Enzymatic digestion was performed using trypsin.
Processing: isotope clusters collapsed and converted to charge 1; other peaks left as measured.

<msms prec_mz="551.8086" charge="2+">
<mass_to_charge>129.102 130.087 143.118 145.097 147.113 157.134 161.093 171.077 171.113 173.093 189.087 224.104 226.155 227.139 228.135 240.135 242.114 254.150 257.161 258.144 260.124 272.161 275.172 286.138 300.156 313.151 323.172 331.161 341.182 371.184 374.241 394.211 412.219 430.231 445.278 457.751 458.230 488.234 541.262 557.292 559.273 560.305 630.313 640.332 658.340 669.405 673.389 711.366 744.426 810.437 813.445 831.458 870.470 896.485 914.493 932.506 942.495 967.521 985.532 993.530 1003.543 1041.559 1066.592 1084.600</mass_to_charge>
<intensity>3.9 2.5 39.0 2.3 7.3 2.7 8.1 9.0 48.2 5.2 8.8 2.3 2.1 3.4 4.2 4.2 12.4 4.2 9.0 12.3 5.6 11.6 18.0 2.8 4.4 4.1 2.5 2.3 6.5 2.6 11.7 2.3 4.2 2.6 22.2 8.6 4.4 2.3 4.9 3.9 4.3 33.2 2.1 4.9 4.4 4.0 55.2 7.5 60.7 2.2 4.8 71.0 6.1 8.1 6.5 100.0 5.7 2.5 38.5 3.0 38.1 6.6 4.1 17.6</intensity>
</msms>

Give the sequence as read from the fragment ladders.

The neutral mass is 1101.603 Da for the 2+ precursor at m/z 551.8086.

Reading the y ions from the C-terminus, with water plus a proton (19.018) as the start:
y1 147.113: +128.095 = K
y2 275.172: +128.059 = Q
y3 374.241: +99.069 = V
y4 445.278: +71.037 = A
y5 560.305: +115.027 = D
y6 673.389: +113.084 = L/I
y7 744.426: +71.037 = A
y8 831.458: +87.032 = S
y9 932.506: +101.048 = T
y10 1003.543: +71.037 = A
Mass difference, last y ion to MH+: 99.07 = V

b ions: N-terminus first, starting mass one proton (1.007):
b2 171.113: +170.106 = perhaps A + V, or G + L/I (order unknown)
b3 272.161: +101.048 = T
b5 430.231: +158.070 = perhaps A + S, or G + T (order unknown)
b7 658.340: +228.109 = perhaps D + L/I, or E + V, or M + P (order unknown)

So the match is VATSALDAVQK, and its mass works out to 1101.603 Da. The ladders do not distinguish L from I.

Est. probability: 99%
Ion assignments: y1 at 147.113, y2 at 275.172, y3 at 374.241, y4 at 445.278, y5 at 560.305, y6 at 673.389, y7 at 744.426, y8 at 831.458, y9 at 932.506, y10 at 1003.543, b2 at 171.113, b3 at 272.161, b5 at 430.231, b7 at 658.340, y1-H2O at 129.102, y1-NH3 at 130.087, y2-H2O at 257.161, y2-NH3 at 258.144, y8-H2O at 813.445, y9-H2O at 914.493, y9-H2O²⁺ at 457.751, y10-H2O at 985.532, b3-H2O at 254.150, b4-H2O at 341.182, b5-H2O at 412.219, b7-H2O at 640.332, b8-H2O at 711.366, b9-H2O at 810.437, a2 at 143.118, AT-CO internal at 145.097, TS-CO internal at 161.093, TS-H2O internal at 171.077, AT internal at 173.093, TS internal at 189.087, VQ internal at 228.135, ATS-H2O internal at 242.114, ATS internal at 260.124, DAV internal at 286.138, ALD internal at 300.156, ATSA internal at 331.161